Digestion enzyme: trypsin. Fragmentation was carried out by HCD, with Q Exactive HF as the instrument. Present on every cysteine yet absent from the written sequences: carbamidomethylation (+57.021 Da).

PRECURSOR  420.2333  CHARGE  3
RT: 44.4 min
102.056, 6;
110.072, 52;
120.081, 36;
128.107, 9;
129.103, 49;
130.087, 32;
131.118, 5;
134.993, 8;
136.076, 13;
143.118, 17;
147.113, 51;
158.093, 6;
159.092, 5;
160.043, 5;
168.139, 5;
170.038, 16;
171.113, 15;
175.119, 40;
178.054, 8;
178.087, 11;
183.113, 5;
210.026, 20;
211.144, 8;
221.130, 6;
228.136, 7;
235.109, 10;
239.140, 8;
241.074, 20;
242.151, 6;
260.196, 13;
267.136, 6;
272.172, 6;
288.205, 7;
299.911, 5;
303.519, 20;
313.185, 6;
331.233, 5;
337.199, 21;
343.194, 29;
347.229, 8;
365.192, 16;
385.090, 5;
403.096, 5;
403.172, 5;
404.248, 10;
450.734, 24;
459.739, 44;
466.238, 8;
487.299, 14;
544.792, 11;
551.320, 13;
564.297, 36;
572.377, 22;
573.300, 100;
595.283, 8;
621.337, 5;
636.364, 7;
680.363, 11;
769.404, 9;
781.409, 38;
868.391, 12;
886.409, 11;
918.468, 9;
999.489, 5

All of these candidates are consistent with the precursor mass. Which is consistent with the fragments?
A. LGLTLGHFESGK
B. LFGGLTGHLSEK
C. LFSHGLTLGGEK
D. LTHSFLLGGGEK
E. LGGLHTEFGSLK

LGGLHTEFGSLK, candidate E. The b and y ion matches total 4 for A, 2 for B, 2 for C, 3 for D and 14 for E.

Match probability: 99%
Annotation:
- 147.113: y1
- 260.196: y2
- 347.229: y3
- 404.248: y4
- 551.320: y5
- 680.363: y6
- 781.409: y7
- 918.468: y8
- 459.739: y8^2
- 544.792: y10^2
- 573.300: y11^2
- 171.113: b2
- 228.136: b3
- 999.489: b10
- 129.103: y1-H2O
- 130.087: y1-NH3
- 450.734: y8-H2O^2
- 564.297: y11-H2O^2
- 143.118: a2
- 365.192: int. GGLH
- 102.056: imm. E
- 110.072: imm. H
- 120.081: imm. F